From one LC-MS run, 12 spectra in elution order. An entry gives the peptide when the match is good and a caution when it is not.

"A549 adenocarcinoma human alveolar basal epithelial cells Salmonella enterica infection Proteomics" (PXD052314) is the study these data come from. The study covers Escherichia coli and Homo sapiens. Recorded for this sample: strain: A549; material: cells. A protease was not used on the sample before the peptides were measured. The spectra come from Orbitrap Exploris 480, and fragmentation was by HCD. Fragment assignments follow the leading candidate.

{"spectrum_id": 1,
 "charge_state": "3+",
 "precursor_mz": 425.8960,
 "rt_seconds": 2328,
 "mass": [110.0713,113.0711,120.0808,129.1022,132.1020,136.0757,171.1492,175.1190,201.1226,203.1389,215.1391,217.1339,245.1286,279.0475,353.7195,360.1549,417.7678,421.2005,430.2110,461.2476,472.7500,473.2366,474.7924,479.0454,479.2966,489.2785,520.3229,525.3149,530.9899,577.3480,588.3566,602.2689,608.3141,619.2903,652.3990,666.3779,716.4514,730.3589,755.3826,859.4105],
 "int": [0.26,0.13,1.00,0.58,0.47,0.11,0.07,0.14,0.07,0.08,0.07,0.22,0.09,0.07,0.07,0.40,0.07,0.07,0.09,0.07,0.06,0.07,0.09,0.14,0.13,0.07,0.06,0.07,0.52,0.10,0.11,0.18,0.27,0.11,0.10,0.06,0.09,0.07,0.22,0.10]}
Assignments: y1 at 132.1020, y2 at 203.1389, b5 at 602.2689, b6 at 730.3589, b7 at 859.4105, b7++ at 430.2110, b7-H2O++ at 421.2005
Ranking:
1. ADRMQKEITAL | probable
Elemental formula: C53H94N16O18S
Precursor mass error: +0.7 ppm
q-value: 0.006

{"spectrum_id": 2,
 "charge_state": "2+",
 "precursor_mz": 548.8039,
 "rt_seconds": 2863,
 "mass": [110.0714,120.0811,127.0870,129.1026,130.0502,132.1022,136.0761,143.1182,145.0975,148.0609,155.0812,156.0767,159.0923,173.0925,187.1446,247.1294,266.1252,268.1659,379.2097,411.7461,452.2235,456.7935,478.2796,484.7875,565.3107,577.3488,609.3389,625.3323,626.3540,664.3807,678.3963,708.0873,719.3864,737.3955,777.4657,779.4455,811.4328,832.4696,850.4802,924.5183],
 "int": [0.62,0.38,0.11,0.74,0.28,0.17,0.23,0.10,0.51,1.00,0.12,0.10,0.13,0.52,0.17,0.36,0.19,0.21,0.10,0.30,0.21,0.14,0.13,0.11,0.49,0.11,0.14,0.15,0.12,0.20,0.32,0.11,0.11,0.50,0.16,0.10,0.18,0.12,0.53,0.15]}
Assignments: y1 at 148.0609, y2 at 247.1294, y5 at 625.3323, y7 at 811.4328, y8 at 924.5183, b2 at 173.0925, b6 at 609.3389, b7 at 737.3955, b8 at 850.4802, y1-H2O at 130.0502, b2-H2O at 155.0812, b3-H2O at 268.1659, b7-H2O at 719.3864, b8-H2O at 832.4696, a2 at 145.0975, int. HQ at 266.1252, int. HQL at 379.2097, int. SVHQ at 452.2235, int. VHQL at 478.2796, imm H at 110.0714
Ranking:
1. ATLSVHQLVE | confident
Elemental formula: C48H81N13O16
Precursor mass error: +0.8 ppm
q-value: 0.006

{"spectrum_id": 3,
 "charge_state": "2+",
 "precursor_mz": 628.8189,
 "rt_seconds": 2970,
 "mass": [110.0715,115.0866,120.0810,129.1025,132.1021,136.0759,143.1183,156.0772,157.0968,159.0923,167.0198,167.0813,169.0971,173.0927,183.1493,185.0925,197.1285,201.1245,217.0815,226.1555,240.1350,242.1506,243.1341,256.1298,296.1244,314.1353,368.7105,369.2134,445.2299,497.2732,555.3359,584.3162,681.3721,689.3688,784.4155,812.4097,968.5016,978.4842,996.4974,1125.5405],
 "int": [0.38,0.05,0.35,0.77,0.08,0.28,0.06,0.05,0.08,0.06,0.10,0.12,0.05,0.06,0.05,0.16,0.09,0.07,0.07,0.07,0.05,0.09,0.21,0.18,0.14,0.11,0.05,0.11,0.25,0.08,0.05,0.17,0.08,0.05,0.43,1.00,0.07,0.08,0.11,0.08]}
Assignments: y1 at 132.1021, y4 at 445.2299, b3 at 242.1506, b6 at 584.3162, b7 at 681.3721, b8 at 812.4097, b10 at 996.4974, b11 at 1125.5405, y2-H2O at 243.1341, b10-H2O at 978.4842, a8 at 784.4155, a10 at 968.5016, int. PSE-H2O at 296.1244, int. PSE at 314.1353
Ranking:
1. AGLRGEPMPSEL | confident
Elemental formula: C53H89N15O18S
Precursor mass error: +0.1 ppm
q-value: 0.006

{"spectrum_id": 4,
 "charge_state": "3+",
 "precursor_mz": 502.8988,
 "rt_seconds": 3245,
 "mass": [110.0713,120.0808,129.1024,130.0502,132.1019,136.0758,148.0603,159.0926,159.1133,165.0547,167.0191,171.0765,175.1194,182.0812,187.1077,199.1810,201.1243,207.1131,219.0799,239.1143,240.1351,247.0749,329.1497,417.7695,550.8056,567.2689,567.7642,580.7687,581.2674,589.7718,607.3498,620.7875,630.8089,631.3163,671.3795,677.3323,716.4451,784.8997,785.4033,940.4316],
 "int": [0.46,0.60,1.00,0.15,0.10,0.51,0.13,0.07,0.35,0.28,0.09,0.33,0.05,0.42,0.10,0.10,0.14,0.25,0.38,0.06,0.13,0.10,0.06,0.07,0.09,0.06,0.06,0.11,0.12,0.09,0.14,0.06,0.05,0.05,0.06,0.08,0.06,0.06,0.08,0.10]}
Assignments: y1 at 182.0812, y2 at 329.1497, y9++ at 630.8089, b2 at 247.0749, b7 at 940.4316, b9++ at 589.7718, b9-H2O++ at 580.7687, b9-NH3++ at 581.2674, a2 at 219.0799, int. HT at 239.1143, imm H at 110.0713, imm F at 120.0808, imm Y at 136.0758, imm W at 159.0926, y9++ 13C at 631.3163
Ranking:
1. DMEKIWHHTFY | likely

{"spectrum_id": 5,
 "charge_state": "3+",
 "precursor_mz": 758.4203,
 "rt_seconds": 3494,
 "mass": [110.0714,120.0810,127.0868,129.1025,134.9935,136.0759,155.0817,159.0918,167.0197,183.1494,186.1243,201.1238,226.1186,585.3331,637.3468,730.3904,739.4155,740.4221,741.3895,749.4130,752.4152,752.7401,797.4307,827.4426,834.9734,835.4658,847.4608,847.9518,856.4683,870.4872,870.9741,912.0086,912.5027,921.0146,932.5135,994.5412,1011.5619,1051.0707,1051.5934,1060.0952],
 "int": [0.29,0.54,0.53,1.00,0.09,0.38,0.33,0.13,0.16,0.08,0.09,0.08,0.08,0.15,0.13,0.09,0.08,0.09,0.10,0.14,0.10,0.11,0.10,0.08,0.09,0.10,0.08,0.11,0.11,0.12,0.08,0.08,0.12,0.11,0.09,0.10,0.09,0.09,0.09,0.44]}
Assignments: y18++ at 932.5135, y20++ at 1011.5619, y21++ at 1060.0952, y22+++ at 739.4155, b2 at 155.0817, b17++ at 797.4307, b18++ at 847.9518, b19++ at 912.0086, y21-H2O++ at 1051.0707, y21-NH3++ at 1051.5934, a2 at 127.0868, precursor-H2O+++ at 752.4152, precursor-NH3+++ at 752.7401, imm F at 120.0810, b19++ 13C at 912.5027
Ranking:
1. GPPGTGKTLLARACAAQTKATFL | probable
Elemental formula: C100H169N29O29S
Precursor mass error: +1.3 ppm
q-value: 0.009

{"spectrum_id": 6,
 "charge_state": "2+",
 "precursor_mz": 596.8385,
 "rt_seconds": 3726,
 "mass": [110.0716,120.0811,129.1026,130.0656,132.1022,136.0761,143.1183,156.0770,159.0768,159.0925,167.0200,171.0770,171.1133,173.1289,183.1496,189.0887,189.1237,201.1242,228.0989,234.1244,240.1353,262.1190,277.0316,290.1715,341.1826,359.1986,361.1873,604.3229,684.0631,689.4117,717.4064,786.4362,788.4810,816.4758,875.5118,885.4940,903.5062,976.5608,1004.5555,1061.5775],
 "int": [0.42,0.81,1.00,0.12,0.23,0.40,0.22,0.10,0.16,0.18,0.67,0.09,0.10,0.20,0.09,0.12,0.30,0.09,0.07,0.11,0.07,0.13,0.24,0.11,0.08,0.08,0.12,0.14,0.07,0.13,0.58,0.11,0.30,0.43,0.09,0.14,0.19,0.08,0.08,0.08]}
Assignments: y1 at 132.1022, y2 at 189.1237, y3 at 290.1715, b6 at 604.3229, b7 at 717.4064, b8 at 816.4758, b9 at 903.5062, b10 at 1004.5555, b11 at 1061.5775, y2-H2O at 171.1133, b9-H2O at 885.4940, a7 at 689.4117, a8 at 788.4810, a9 at 875.5118, a10 at 976.5608, imm F at 120.0811
Ranking:
1. GRVFSGLVSTGL | confident
Elemental formula: C53H89N15O16
Precursor mass error: +1.1 ppm
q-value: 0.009

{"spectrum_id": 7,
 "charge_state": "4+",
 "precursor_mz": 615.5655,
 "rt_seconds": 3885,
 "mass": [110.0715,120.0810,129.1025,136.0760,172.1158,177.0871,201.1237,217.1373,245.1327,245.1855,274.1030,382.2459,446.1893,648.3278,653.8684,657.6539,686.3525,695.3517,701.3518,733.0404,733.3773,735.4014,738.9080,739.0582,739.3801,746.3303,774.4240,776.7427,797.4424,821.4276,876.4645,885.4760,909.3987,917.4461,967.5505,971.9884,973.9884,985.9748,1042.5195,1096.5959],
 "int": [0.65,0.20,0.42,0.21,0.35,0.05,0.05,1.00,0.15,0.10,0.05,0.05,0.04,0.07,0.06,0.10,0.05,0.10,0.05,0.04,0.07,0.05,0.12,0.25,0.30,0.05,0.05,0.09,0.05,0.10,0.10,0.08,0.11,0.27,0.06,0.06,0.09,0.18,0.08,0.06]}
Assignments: y2 at 245.1855, y3 at 382.2459, y6 at 797.4424, y8 at 967.5505, y9 at 1096.5959, y11++ at 653.8684, y12++ at 735.4014, y14++ at 821.4276, y15++ at 885.4760, y21+++ at 776.7427, b2 at 245.1327, y15-H2O++ at 876.4645, a2 at 217.1373, int. LS at 201.1237, int. SGE at 274.1030, imm H at 110.0715, imm Y at 136.0760
Ranking:
1. MLSGETAKGDYPLEAVRMQHLI | confident
Elemental formula: C107H175N29O33S2
Precursor mass error: -0.8 ppm
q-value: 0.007

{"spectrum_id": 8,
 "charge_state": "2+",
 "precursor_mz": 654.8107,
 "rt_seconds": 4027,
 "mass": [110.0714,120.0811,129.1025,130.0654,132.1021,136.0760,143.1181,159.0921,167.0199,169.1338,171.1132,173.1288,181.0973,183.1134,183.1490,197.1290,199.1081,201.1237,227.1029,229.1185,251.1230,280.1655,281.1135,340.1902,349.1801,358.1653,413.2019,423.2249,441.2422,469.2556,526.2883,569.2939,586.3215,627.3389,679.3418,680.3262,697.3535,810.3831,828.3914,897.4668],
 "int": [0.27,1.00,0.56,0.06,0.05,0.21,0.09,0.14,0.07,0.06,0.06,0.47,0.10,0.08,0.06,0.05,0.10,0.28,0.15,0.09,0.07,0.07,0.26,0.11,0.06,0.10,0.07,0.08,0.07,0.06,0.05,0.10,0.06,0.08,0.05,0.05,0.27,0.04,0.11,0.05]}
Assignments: y2 at 281.1135, b2 at 201.1237, b8 at 897.4668, b2-H2O at 183.1134, b3-H2O at 280.1655, a2 at 173.1288, int. PELTQ at 569.2939, int. PELTQQ at 697.3535, imm F at 120.0811
Ranking:
1. TVPELTQQMFD | likely

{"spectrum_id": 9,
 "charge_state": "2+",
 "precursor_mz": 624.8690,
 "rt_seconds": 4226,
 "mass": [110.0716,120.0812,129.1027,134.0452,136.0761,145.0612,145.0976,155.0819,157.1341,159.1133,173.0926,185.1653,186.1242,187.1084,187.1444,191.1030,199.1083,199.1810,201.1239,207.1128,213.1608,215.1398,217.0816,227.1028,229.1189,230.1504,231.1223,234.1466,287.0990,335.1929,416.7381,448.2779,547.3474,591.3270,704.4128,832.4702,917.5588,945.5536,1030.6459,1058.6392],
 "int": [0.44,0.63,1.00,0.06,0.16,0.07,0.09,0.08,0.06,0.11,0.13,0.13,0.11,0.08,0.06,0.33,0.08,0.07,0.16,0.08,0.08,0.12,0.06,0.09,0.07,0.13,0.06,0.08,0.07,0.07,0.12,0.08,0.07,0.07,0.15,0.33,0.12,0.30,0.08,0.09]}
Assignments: y2 at 191.1030, b2 at 201.1239, b5 at 591.3270, b6 at 704.4128, b7 at 832.4702, b7++ at 416.7381, b8 at 945.5536, b9 at 1058.6392, y2-H2O at 173.0926, a8 at 917.5588, a9 at 1030.6459, imm Y at 136.0761
Ranking:
1. SLRYAIQLITA | probable
Elemental formula: C57H97N15O16
Precursor mass error: -0.3 ppm
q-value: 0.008

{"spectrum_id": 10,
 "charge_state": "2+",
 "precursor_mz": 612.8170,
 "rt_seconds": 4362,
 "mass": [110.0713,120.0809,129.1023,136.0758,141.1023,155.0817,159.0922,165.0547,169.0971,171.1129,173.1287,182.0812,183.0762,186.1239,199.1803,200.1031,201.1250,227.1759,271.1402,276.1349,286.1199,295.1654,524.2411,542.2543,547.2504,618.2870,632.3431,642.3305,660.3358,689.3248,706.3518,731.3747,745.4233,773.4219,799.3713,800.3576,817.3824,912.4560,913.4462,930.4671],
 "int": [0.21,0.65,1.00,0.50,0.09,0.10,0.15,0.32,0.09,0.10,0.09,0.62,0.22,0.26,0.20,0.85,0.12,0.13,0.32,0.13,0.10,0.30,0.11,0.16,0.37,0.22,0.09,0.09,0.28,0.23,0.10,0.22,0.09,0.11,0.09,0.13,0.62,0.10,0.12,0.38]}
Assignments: y1 at 182.0812, y2 at 295.1654, b2 at 200.1031, b3 at 271.1402, b6 at 542.2543, b7 at 689.3248, b8 at 817.3824, b9 at 930.4671, b2-NH3 at 183.0762, b6-H2O at 524.2411, b8-H2O at 799.3713, b8-NH3 at 800.3576, b9-H2O at 912.4560, b9-NH3 at 913.4462, int. AP-CO at 141.1023, int. AP at 169.0971, int. LL-CO at 199.1803, int. LL at 227.1759, int. FQ at 276.1349, int. PSSFQ at 547.2504, int. PSSFQL at 660.3358, imm F at 120.0809, imm Y at 136.0758
Ranking:
1. AQAPSSFQLLY | confident
Elemental formula: C57H85N13O17
Precursor mass error: +0.7 ppm
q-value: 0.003

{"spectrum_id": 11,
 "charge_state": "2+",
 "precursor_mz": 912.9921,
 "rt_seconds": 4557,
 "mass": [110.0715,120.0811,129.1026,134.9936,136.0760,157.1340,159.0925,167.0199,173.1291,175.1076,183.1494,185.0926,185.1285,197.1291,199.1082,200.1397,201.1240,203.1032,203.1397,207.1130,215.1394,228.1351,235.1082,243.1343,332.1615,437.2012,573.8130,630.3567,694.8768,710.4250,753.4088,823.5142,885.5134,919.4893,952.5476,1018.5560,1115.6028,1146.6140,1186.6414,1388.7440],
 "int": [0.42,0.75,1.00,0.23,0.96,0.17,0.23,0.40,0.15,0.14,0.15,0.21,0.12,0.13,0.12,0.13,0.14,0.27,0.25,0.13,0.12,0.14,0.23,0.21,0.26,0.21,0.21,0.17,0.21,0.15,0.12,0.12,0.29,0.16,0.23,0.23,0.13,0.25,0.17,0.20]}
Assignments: y2 at 203.1397, b2 at 203.1032, b4 at 437.2012, b9 at 919.4893, b10 at 1018.5560, b11 at 1146.6140, b11++ at 573.8130, b12++ at 630.3567, b13 at 1388.7440, b13++ at 694.8768, y2-H2O at 185.1285, b2-H2O at 185.0926, b3-H2O at 332.1615, a2 at 175.1076, int. VQ-CO at 200.1397, int. FS-CO at 207.1130, int. IE-CO at 215.1394, int. VQ at 228.1351, int. FS at 235.1082, int. IE at 243.1343, imm F at 120.0811, imm Y at 136.0760
Ranking:
1. TTFSPSGKLVQIEYALA | confident
Elemental formula: C84H133N19O26
Precursor mass error: +1.5 ppm
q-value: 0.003

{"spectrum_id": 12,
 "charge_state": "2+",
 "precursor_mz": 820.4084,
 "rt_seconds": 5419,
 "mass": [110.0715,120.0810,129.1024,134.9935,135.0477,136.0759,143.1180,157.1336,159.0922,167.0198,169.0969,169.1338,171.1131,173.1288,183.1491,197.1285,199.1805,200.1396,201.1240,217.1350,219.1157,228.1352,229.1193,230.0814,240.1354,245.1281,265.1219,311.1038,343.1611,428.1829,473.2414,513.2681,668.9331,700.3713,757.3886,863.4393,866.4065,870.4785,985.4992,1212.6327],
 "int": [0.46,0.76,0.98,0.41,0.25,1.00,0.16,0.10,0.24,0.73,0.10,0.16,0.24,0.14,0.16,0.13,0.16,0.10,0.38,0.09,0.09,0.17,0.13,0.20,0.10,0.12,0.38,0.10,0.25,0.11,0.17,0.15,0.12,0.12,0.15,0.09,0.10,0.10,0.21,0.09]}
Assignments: y2 at 265.1219, y3 at 428.1829, b2 at 171.1131, b5 at 513.2681, b7 at 757.3886, b8 at 870.4785, b9 at 985.4992, b11 at 1212.6327, y2-CH4SO at 201.1240, a2 at 143.1180, int. IND at 343.1611, int. DPFI at 473.2414, int. PFIDLN at 700.3713, imm F at 120.0810, imm Y at 136.0759
Ranking:
1. VAINDPFIDLNYM(+15.99)V | probable
Elemental formula: C75H114N16O23S
Precursor mass error: +3.6 ppm
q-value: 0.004